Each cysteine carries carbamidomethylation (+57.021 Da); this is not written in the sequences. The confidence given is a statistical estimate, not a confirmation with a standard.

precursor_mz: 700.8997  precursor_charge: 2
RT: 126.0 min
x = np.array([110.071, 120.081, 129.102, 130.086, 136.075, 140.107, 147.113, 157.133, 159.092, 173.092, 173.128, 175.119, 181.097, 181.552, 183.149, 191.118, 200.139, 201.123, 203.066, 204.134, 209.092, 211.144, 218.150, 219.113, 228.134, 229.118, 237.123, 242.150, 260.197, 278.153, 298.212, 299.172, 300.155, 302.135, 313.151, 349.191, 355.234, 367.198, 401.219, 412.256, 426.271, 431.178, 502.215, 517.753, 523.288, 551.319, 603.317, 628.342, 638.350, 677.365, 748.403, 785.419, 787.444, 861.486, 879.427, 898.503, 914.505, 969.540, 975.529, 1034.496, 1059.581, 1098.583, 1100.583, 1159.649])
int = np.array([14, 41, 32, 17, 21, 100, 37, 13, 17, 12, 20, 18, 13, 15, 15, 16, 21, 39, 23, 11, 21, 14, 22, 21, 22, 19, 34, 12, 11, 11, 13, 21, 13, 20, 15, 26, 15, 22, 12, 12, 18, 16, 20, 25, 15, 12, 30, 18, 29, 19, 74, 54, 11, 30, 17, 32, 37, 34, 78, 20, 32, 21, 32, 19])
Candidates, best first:
  AGLK[Propionyl]NIANTLMAK (0.90)
Molecular formula: C61H109N17O18S | Mass error: -0.6 ppm | Share of listed intensity explained: 33% | Source protein: Pre-mRNA-processing factor 6 (PRPF6, O94906) | Location: 790-802 | Protein's organism: Homo sapiens
What each peak is: 129.10 is y1-H2O | 130.09 is y1-NH3 | 147.11 is y1 | 200.14 is y2-H2O | 201.12 is y2-NH3 | 218.15 is y2 | 242.15 is b3 | 299.17 is int NIA | 349.19 is y3 | 355.23 is int GLK[Propionyl] | 412.26 is int LK[Propionyl]N | 426.27 is b4 | 523.29 is b5-NH3 | 677.37 is y6 | 748.40 is y7 | 861.49 is y8 | 975.53 is y9 | 1159.65 is y10

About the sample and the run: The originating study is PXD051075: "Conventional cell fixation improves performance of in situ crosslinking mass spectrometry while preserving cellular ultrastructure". Species listed for the study: Escherichia coli and Homo sapiens. Conditions of this sample: strain: A549; material: cells; treatment: 4% formaldehyde fixation; dose: 1 mM labeling reagent; time: 30 min labeling; medium: Ham's F-12K with 10% FBS. Protein cleavage by trypsin. Acquired on Orbitrap Eclipse with HCD.